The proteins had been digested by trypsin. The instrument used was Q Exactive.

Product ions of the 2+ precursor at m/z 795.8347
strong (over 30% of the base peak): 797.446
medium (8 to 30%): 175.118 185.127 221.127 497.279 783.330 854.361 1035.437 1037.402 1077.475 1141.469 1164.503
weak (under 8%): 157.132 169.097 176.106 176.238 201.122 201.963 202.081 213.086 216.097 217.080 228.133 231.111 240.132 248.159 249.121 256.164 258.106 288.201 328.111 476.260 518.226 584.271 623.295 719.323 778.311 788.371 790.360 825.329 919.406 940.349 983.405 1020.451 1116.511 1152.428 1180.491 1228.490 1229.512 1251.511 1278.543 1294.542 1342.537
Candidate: FTNSGTEAC(cam)M(ox)GMIR
P(correct): 45%
Close rivals: FTNSGTEAC(cam)M(ox)GMLR, probability 45%
Leucine and isoleucine cannot be told apart here.
What each peak is, taking the likeliest candidate: 175.118 is y1, 221.127 is a2, 231.111 is b2-H2O, 249.121 is b2, 288.201 is y2, 476.260 is y4, 623.295 is y5, 719.323 is y6-CH4SO, 783.330 is y6, 790.360 is y7-CH4SO, 854.361 is y7, 919.406 is y8-CH4SO, 983.405 is y8, 1020.451 is y9-CH4SO, 1077.475 is y10-CH4SO, 1141.469 is y10, 1164.503 is y11-CH4SO, 1278.543 is y12-CH4SO, 1342.537 is y12